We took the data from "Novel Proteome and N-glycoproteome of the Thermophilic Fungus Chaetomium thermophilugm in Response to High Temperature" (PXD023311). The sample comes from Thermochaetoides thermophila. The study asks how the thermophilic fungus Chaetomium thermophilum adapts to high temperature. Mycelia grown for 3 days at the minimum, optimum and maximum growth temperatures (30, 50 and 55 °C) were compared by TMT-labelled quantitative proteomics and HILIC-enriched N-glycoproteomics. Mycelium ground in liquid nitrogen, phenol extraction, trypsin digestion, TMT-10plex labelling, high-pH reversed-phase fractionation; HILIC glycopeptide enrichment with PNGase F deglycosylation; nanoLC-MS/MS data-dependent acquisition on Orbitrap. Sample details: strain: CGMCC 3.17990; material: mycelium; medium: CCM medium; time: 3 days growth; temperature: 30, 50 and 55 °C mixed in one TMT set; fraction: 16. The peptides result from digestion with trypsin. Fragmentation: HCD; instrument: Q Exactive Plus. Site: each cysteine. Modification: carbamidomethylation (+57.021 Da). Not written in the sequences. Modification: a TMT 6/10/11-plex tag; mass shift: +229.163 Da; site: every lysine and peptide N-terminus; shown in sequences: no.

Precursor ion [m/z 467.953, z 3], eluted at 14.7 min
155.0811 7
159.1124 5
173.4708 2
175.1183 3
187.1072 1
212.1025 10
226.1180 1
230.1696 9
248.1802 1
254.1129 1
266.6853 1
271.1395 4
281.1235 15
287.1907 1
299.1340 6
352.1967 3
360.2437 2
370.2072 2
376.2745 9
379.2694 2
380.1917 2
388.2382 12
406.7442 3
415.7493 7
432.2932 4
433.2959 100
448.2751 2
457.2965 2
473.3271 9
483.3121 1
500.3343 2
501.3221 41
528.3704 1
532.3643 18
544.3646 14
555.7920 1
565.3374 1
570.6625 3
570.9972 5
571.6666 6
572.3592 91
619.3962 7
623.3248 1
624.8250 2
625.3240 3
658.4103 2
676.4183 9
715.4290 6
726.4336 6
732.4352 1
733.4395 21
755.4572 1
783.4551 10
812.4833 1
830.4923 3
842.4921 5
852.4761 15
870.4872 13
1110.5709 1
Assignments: 376.2745 -> y1 +K | 433.2959 -> y2 +G | 532.3643 -> y3 +V | 266.6853 -> y3++ | 619.3962 -> y4 +S | 676.4183 -> y5 +G | 733.4395 -> y6 +G | 830.4923 -> y7 +P | 415.7493 -> y7++ | 287.1907 -> b1 +G | 388.2382 -> b2 +T | 501.3221 -> b3 +L | 572.3592 -> b4 +A | 726.4336 -> b6 +PG | 783.4551 -> b7 +G | 870.4872 -> b8 +S | 658.4103 -> y5-H2O | 715.4290 -> y6-H2O | 812.4833 -> y7-H2O | 406.7442 -> y7-H2O++ | 483.3121 -> b3-H2O | 852.4761 -> b8-H2O | 360.2437 -> a2 | 473.3271 -> a3 | 544.3646 -> a4 | 755.4572 -> a7 | 842.4921 -> a8 | 155.0811 -> int. PG | 159.1124 -> int. SV-CO | 187.1072 -> int. SV | 212.1025 -> int. PGG | 226.1180 -> int. APG | 299.1340 -> int. PGGS | 230.1696 -> whole tag
Proposed sequence: GTLAPGGSVGK (very strong, 99%)
Matched intensity: 87%
Bonds covered: 10 of 10
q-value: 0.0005
Neutral mass: 1400.837 Da
Order taken from the database: none